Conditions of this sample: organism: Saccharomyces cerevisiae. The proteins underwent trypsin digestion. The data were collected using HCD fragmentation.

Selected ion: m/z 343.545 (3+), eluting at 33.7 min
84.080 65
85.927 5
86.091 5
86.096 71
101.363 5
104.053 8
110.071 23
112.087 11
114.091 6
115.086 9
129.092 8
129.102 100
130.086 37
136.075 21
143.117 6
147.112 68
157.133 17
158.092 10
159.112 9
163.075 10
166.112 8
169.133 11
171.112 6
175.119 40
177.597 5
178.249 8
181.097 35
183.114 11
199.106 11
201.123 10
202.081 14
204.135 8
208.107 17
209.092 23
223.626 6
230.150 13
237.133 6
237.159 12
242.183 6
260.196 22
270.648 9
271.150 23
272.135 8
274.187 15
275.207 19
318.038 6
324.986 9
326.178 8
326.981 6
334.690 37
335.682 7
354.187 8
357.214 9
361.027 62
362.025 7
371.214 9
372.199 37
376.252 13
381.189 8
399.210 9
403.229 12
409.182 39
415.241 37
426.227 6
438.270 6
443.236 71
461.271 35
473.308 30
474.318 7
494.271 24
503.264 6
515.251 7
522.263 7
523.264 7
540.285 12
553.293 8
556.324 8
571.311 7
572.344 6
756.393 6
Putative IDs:
- RNTAIPTKK (confidence 99%)
Modified residues: none | Elemental formula: C44H81N15O13 | Neutral mass: 1027.613 Da
Matched peaks: Imm-K-NH3 at 84.080, Imm-L/I at 86.096, Imm-R-NH3 at 112.087, y1-H2O at 129.102, y1-NH3 at 130.086, y1 at 147.112, b3-H2O^2+ at 177.597, y4^2+ at 237.159, b2 at 271.150, y2 at 275.207, b3-H2O at 354.187, b3 at 372.199, y3 at 376.252, a4 at 415.241, b4 at 443.236, y4 at 473.308, b5 at 556.324